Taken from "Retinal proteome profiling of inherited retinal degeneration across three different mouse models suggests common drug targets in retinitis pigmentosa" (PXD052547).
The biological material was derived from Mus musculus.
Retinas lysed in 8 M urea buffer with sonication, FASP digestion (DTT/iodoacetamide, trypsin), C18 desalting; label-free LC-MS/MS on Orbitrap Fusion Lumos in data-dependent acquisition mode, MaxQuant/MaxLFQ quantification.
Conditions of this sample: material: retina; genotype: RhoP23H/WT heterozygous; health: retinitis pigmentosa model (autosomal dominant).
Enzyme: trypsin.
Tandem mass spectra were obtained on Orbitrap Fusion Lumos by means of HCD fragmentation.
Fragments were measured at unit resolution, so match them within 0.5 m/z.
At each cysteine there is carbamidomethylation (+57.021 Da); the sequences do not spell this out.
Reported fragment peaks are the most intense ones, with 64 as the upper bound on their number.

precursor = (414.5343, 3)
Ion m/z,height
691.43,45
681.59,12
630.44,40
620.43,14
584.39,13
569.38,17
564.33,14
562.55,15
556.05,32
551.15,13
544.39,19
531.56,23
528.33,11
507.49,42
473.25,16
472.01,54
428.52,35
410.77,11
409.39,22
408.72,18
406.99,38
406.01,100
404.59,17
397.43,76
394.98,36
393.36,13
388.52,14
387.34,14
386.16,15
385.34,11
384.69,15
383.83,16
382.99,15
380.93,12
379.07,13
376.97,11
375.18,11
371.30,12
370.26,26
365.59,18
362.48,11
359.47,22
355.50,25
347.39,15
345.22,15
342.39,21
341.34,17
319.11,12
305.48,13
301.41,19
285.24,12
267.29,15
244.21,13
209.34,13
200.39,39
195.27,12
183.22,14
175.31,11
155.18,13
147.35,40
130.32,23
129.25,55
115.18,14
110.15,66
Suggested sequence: GGNASSSHGSVGPK (prob. 0.99)
Matched intensity: 25%; Cleavages seen: 9 of 13; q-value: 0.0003; From protein: Discs large MAGUK scaffold protein 1 (Dlg1, D3Z3B8); Protein positions: 18-31; Protein's organism: Mus musculus; Order not shown by the fragments: G9-V11
Annotated peaks: 110.15 imm. H | 115.18 b2 | 129.25 y1-H2O | 147.35 y1 | 244.21 y2 | 301.41 y3 | 428.52 y9 2+ | 472.01 y10 2+ | 507.49 y11 2+ | 544.39 y6 | 681.59 y7